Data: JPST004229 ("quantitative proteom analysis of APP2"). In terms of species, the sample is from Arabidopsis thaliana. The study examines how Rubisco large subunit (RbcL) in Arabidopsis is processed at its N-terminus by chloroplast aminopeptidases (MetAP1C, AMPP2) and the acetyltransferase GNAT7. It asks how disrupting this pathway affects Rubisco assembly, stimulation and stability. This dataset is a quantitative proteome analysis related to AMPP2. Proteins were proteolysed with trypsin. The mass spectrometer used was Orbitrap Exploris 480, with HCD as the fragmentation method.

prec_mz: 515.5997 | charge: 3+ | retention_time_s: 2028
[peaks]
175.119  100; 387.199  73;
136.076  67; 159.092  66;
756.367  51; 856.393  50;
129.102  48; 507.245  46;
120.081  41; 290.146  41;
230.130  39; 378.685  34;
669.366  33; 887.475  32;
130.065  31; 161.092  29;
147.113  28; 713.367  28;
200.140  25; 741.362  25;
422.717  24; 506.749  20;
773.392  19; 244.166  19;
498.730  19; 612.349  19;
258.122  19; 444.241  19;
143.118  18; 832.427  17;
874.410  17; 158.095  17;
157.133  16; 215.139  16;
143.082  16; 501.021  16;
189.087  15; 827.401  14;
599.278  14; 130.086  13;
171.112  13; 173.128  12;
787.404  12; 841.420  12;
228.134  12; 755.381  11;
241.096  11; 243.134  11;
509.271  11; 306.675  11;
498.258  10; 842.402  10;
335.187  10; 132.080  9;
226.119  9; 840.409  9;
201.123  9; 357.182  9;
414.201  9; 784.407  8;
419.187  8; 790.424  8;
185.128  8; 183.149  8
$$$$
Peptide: TPQSIWYGPDRPK (prob. 99%)
Modified residues: none
Formula: C71H105N19O20
Monoisotopic mass: 1543.7783 Da
Intensity explained: 32%
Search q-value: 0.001
Neutral mass: 1543.777 Da
Order not fixed by the main ion series: T1-S4, I5-W6, P9-R11
Ions assigned: y1-H2O 129.10; y1-NH3 130.09; Y immonium 136.08; y1 147.11; W immonium 159.09; a2 171.11; y2 244.17; y5(2+) 306.68; y6(2+) 335.19; internal SIW 387.20; b4 414.20; y4-NH3 498.26; b5-H2O 509.27; y5 612.35; y6 669.37; b6 713.37; y7 832.43